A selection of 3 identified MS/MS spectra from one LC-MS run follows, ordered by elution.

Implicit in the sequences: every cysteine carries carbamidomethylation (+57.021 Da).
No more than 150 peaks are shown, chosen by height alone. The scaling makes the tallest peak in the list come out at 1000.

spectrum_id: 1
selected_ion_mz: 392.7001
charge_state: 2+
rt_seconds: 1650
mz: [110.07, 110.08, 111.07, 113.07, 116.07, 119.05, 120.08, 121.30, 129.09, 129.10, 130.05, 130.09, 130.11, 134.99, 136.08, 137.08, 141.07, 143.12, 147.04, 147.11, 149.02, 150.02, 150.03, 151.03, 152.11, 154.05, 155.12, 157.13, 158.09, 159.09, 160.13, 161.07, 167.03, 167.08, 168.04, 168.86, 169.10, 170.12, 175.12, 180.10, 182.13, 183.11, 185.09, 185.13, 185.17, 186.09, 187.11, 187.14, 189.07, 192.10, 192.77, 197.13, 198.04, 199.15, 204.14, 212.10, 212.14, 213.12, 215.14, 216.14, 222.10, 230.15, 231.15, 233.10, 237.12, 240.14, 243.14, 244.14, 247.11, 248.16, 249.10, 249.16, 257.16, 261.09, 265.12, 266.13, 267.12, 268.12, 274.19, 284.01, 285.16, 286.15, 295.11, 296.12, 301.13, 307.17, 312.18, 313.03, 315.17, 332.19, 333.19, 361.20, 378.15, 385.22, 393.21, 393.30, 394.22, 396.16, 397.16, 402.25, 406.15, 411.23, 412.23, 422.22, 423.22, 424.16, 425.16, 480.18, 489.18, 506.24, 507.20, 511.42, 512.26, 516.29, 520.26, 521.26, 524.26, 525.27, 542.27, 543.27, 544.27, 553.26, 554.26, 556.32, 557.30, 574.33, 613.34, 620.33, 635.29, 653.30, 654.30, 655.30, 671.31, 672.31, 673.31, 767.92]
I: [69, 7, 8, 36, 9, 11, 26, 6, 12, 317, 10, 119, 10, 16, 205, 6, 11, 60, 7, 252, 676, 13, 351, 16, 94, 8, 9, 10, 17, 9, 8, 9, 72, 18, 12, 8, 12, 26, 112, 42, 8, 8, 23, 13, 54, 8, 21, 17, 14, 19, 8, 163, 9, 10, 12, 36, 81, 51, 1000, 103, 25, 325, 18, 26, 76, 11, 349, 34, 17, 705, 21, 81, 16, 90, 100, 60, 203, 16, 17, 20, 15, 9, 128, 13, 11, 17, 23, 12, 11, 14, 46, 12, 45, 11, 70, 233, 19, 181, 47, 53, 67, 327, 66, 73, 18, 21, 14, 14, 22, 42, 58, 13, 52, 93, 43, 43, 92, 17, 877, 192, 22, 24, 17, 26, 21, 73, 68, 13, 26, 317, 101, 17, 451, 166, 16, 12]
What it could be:
1) LEMYTK [very strong, 99%]
Explained intensity: 65%; Cleavages seen: 5 of 5; Protein match: Synaptonemal complex protein 3 (SYCP3, Q8IZU3); Protein positions: 92-97; Protein's organism: Homo sapiens
Fragment ions: 129.10 y1-H2O | 130.09 y1-NH3 | 130.11 y1-H2O iso1 | 136.08 imm(Y) | 137.08 imm(Y) iso1 | 147.11 y1 | 215.14 a2 | 216.14 a2 iso1 | 230.15 y2-H2O | 231.15 y2-H2O iso1 | 233.10 internal EM-CO | 237.12 internal YT-CO | 243.14 b2 | 244.14 b2 iso1 | 247.11 internal YT-H2O | 248.16 y2 | 249.16 y2 iso1 | 261.09 internal EM | 265.12 internal YT | 267.12 internal MY-CO | 268.12 internal MY-CO iso1 | 295.11 internal MY | 296.12 internal MY iso1 | 378.15 internal MYT-H2O | 393.21 y3-H2O | 394.22 y3-H2O iso1 | 396.16 internal MYT | 397.16 internal MYT iso1 | 406.15 internal EMY-H2O | 411.23 y3 | 412.23 y3 iso1 | 424.16 internal EMY | 524.26 y4-H2O | 542.27 y4 | 543.27 y4 iso1 | 653.30 y5-H2O | 654.30 y5-H2O iso1 | 655.30 y5-H2O iso2 | 671.31 y5 | 672.31 y5 iso1

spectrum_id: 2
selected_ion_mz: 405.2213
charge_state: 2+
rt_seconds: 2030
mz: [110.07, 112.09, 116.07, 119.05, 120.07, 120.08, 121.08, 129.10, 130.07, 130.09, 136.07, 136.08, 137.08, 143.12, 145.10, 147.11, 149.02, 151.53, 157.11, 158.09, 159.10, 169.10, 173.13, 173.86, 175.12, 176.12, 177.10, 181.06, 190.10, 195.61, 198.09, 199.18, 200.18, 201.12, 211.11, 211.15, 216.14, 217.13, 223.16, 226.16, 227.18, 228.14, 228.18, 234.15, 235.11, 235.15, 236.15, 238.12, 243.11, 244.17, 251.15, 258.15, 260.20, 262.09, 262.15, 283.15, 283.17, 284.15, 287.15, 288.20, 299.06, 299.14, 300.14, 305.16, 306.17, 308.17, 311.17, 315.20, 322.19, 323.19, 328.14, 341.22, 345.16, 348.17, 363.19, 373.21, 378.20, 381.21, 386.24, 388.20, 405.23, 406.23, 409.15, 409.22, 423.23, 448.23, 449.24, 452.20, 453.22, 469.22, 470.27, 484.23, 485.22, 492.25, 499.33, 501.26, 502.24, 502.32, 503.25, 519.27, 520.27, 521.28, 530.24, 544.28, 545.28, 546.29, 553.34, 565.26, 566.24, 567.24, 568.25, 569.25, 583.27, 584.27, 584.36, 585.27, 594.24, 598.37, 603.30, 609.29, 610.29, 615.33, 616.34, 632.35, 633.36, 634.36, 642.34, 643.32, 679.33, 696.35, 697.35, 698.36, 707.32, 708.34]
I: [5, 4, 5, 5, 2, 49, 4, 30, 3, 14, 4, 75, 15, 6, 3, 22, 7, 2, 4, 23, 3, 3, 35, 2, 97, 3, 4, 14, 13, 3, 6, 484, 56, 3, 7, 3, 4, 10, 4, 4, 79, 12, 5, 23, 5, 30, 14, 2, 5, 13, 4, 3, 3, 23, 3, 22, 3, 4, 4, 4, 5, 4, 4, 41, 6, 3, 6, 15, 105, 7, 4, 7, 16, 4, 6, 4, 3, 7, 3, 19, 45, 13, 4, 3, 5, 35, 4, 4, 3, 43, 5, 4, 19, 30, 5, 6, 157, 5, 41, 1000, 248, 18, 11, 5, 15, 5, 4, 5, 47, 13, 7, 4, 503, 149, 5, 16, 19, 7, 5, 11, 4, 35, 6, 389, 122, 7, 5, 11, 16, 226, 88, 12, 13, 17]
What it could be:
1) ILNM[Oxidation]FR [very strong, 99%]
Explained intensity: 79%; Cleavages seen: 5 of 5; Protein match: Synaptonemal complex protein 3 (SYCP3, Q8IZU3); Protein positions: 150-155; Protein's organism: Homo sapiens
Fragment ions: 112.09 imm(R-NH3) | 120.08 imm(F) | 121.08 imm(F) iso1 | 157.11 y1-H2O | 158.09 y1-NH3 | 175.12 y1 | 176.12 y1 iso1 | 199.18 a2 | 200.18 a2 iso1 | 227.18 b2 | 228.14 internal LN | 228.18 b2 iso1 | 262.09 internal NM[Oxidation] | 305.16 y2-NH3 | 306.17 y2-NH3 iso1 | 322.19 y2 | 323.19 y2 iso1 | 341.22 b3 | 405.23 y3-CH4SO | 406.23 y3-CH4SO iso1 | 409.15 internal NM[Oxidation]F | 452.20 y3-NH3 | 469.22 y3 | 519.27 y4-CH4SO | 520.27 y4-CH4SO iso1 | 521.28 y4-CH4SO iso2 | 565.26 y4-H2O | 566.24 y4-NH3 | 567.24 y4-NH3 iso1 | 568.25 y4-NH3 iso2 | 569.25 y4-NH3 iso3 | 583.27 y4 | 584.27 y4 iso1 | 585.27 y4 iso2 | 632.35 y5-CH4SO | 633.36 y5-CH4SO iso1 | 634.36 y5-CH4SO iso2 | 679.33 y5-NH3 | 696.35 y5 | 697.35 y5 iso1 | 698.36 y5 iso2

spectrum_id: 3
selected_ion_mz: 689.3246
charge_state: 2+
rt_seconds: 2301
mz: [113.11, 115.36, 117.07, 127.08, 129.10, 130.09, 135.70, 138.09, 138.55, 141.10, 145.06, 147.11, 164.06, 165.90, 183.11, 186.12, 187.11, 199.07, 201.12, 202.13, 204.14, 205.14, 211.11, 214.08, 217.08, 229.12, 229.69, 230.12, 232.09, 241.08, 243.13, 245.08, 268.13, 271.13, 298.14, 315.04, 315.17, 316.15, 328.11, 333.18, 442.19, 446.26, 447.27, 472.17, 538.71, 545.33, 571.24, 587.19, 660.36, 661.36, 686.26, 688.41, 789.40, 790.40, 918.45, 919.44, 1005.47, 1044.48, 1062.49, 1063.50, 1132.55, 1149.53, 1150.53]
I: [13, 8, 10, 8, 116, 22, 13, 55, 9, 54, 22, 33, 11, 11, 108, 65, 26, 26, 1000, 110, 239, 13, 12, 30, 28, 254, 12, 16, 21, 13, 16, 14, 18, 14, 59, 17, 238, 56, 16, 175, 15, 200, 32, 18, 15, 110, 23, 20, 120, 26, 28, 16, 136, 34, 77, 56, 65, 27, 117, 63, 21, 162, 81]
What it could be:
1) DLSGSEEDVIEGK [very strong, 99%]
Explained intensity: 88%; Cleavages seen: 11 of 12; Protein match: Synaptonemal complex protein 3 (SYCP3, Q8IZU3); Protein positions: 34-46; Protein's organism: Homo sapiens
Fragment ions: 117.07 internal SG-CO | 129.10 y1-H2O | 130.09 y1-NH3 | 145.06 internal SG | 147.11 y1 | 186.12 y2-H2O | 187.11 y2-NH3 | 199.07 internal SE-H2O | 201.12 a2 | 202.13 a2 iso1 | 204.14 y2 | 205.14 y2 iso1 | 211.11 b2-H2O | 214.08 internal SGS-H2O | 217.08 internal SE | 229.12 b2 | 230.12 b2 iso1 | 232.09 internal SGS | 243.13 internal IE | 245.08 internal ED | 298.14 b3-H2O | 315.17 y3-H2O | 316.15 b3 | 333.18 y3 | 442.19 b5-H2O | 446.26 y4 | 447.27 y4 iso1 | 545.33 y5 | 571.24 b6-H2O | 660.36 y6 | 661.36 y6 iso1 | 789.40 y7 | 790.40 y7 iso1 | 918.45 y8 | 1005.47 y9 | 1044.48 y10-H2O | 1062.49 y10 | 1063.50 y10 iso1 | 1149.53 y11 | 1150.53 y11 iso1

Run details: The sample derives from Homo sapiens. Cleavage enzyme: trypsin. Spectra were acquired by HCD fragmentation.